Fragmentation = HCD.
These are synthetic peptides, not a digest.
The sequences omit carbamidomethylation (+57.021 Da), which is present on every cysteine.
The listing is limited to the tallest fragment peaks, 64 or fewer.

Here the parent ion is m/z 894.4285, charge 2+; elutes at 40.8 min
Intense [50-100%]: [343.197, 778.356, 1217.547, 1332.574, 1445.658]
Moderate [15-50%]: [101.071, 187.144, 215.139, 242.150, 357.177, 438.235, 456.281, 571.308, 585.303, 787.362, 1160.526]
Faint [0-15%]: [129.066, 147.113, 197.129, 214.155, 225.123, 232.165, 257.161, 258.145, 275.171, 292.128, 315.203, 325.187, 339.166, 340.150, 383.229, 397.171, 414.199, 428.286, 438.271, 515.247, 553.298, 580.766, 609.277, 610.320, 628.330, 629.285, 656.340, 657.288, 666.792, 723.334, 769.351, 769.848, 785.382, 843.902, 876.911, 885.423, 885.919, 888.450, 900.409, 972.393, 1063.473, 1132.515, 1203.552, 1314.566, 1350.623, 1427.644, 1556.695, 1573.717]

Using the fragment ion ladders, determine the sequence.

Precursor record: m/z 894.4285 | charge 2+ | neutral mass 1786.842 Da.

The y-ion series, read from the C-terminus, with a start of 19.018 (water plus a proton):
y1 147.113: +128.095 = K
y2 275.171: +128.058 = Q
y3 438.235: +163.064 = Y
y4 585.303: +147.068 = F
y5 656.340: +71.037 = A
y6 785.382: +129.042 = E
y7 900.409: +115.027 = D
y8 1063.473: +163.064 = Y
y9 1160.526: +97.053 = P
y10 1217.547: +57.021 = G
y11 1332.574: +115.027 = D
y12 1445.658: +113.084 = L/I
y13 1573.717: +128.059 = Q
From the last y ion up to MH+: 214.13 = perhaps L/I + T (order unknown)

From the N-terminus, the b series, with one proton (1.007) as its origin:
b2 215.139: +214.132 = perhaps L/I + T (order unknown)
b3 343.197: +128.058 = Q
b4 456.281: +113.084 = L/I
b5 571.308: +115.027 = D
b6 628.330: +57.022 = G
b8 888.450: +260.120 = perhaps L/I + M(+15.99), or P + Y (order unknown)
b10 1132.515: +244.065 = perhaps D + E (order unknown)
b11 1203.552: +71.037 = A
b12 1350.623: +147.071 = F
What is left from the last b ion to MH+ less water: 419.22 = an unassigned stretch

The steps fix <214.132>QLDGPYDEAFYQK, where a mass stands for residues that they leave open. Leu and Ile weigh the same, so both are written L.

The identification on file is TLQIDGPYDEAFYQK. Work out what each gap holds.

214.132 = TL (calculated 214.132)
Whole peptide: calculated 1786.841 Da, measured 1786.842.

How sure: secure
Peaks accounted for: 101.071 -> immonium Q | 147.113 -> y1+ | 187.144 -> a2+ | 197.129 -> b2-H2O+ | 214.155 -> LQ-CO internal | 215.139 -> b2+ | 242.150 -> LQ internal | 257.161 -> y2-H2O+ | 258.145 -> y2-NH3+ | 275.171 -> y2+ | 292.128 -> YQ internal | 315.203 -> a3+ | 325.187 -> b3-H2O+ | 343.197 -> b3+ | 357.177 -> QID internal | 414.199 -> QIDG internal | 428.286 -> a4+ | 438.235 -> y3+ | 438.271 -> b4-H2O+ | 456.281 -> b4+ | 553.298 -> b5-H2O+ | 571.308 -> b5+ | 580.766 -> y9++ | 585.303 -> y4+ | 609.277 -> y10++ | 610.320 -> b6-H2O+ | 628.330 -> b6+ | 656.340 -> y5+ | 666.792 -> y11++ | 723.334 -> y12++ | 778.356 -> y13-H2O++ | 785.382 -> y6+ | 787.362 -> y13++ | 843.902 -> y14++ | 885.423 -> precursor-H2O++ | 885.919 -> precursor-NH3++ | 888.450 -> b8+ | 900.409 -> y7+ | 1063.473 -> y8+ | 1132.515 -> b10+ | 1160.526 -> y9+ | 1203.552 -> b11+ | 1217.547 -> y10+ | 1314.566 -> y11-H2O+ | 1332.574 -> y11+ | 1350.623 -> b12+ | 1427.644 -> y12-H2O+ | 1445.658 -> y12+ | 1556.695 -> y13-NH3+ | 1573.717 -> y13+